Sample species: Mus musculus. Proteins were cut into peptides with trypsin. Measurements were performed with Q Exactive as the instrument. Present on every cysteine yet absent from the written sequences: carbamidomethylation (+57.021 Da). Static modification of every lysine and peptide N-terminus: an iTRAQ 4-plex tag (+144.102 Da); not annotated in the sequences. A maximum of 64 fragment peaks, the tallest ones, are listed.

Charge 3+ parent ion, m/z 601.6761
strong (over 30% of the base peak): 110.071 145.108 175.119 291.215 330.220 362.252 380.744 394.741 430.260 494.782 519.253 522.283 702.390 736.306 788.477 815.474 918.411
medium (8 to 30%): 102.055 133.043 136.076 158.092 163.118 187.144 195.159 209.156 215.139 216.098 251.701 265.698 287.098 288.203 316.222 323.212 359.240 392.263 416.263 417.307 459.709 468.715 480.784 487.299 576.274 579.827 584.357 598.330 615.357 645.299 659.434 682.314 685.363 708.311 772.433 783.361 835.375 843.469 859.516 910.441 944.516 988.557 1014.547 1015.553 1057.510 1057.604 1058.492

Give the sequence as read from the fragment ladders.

The neutral mass of the precursor (m/z 601.6761, 3+) is 1802.006 Da.

y ions, from the C-terminus, starting at water plus a proton (19.018):
y1 175.119: +156.101 = R
y2 288.203: +113.084 = L/I
y3 359.240: +71.037 = A
y4 487.299: +128.059 = Q
y5 615.357: +128.058 = Q
y6 702.390: +87.033 = S
y7 815.474: +113.084 = L/I
y8 944.516: +129.042 = E
y9 1015.553: +71.037 = A
From the final y ion to the full peptide (MH+): 787.46 = a gap, left open

b series, N-terminal residue first, counted from a proton (1.007):
b1 417.307: +416.300 = K(+144.10) with the terminal +144.10
b3 659.434: +242.127 = a mass that would fit E + L/I
b4 788.477: +129.043 = E
b5 859.516: +71.039 = A
b6 988.557: +129.041 = E

That gives K[242.127 Da]EAELSQQALR; these steps do not settle the rest. I and L are not distinguished.

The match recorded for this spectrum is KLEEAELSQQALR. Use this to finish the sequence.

242.127: LE, 242.127 by calculation
Calculated mass 1802.014 Da; observed 1802.006 Da.

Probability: 99%
What each peak is: 102.055 Imm-E, 145.108 whole tag, 158.092 y1-NH3, 175.119 y1, 209.156 b1²⁺, 216.098 internal SQ, 265.698 b2²⁺, 288.203 y2, 330.220 b3²⁺, 359.240 y3, 394.741 b4²⁺, 417.307 b1, 430.260 b5²⁺, 487.299 y4, 494.782 b6²⁺, 598.330 y5-NH3, 615.357 y5, 659.434 b3, 685.363 y6-NH3, 702.390 y6, 788.477 b4, 815.474 y7, 859.516 b5, 944.516 y8, 988.557 b6, 1015.553 y9